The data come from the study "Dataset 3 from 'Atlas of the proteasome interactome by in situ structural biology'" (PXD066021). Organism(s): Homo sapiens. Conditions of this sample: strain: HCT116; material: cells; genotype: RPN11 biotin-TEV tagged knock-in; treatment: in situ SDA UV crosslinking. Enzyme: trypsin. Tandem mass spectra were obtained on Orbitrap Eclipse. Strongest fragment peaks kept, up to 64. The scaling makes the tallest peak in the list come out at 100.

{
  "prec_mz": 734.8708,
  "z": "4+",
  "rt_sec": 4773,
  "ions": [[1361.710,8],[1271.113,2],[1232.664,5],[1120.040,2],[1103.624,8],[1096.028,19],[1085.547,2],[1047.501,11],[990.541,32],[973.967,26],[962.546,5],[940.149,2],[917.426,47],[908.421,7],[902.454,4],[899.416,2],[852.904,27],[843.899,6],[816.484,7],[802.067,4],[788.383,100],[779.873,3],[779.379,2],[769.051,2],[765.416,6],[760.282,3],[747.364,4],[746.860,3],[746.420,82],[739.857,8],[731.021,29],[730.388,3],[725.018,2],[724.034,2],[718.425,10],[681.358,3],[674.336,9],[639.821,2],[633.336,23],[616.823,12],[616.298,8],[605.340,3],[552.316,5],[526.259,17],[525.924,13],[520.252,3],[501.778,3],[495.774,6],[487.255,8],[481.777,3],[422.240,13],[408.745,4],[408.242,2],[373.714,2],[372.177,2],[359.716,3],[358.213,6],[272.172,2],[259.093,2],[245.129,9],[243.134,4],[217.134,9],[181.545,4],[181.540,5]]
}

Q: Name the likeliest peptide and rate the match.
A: TRDFLLPFLEEPMDTEADLQFRPR (99%)

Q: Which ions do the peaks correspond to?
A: 272.172 -> y2 | 816.484 -> y6 | 408.745 -> y6(2+) | 501.778 -> y8(2+) | 616.823 -> y10(2+) | 674.336 -> y11(2+) | 739.857 -> y12(2+) | 788.383 -> y13(2+) | 525.924 -> y13(3+) | 917.426 -> y15(2+) | 973.967 -> y16(2+) | 1047.501 -> y17(2+) | 1096.028 -> y18(2+) | 731.021 -> y18(3+) | 520.252 -> b4 | 633.336 -> b5 | 746.420 -> b6 | 373.714 -> b6(2+) | 422.240 -> b7(2+) | 990.541 -> b8 | 495.774 -> b8(2+) | 1103.624 -> b9 | 552.316 -> b9(2+) | 1232.664 -> b10 | 1361.710 -> b11 | 681.358 -> b11(2+) | 779.379 -> y13-H2O(2+) | 779.873 -> y13-NH3(2+) | 908.421 -> y15-H2O(2+) | 605.340 -> a5 | 718.425 -> a6 | 962.546 -> a8 | 217.134 -> PF-CO internal | 243.134 -> LE internal | 245.129 -> PF internal | 259.093 -> EE internal | 358.213 -> LPF internal | 372.177 -> LEE internal | 487.255 -> PFLE internal | 616.298 -> PFLEE internal | 526.259 -> y13(3+) 13C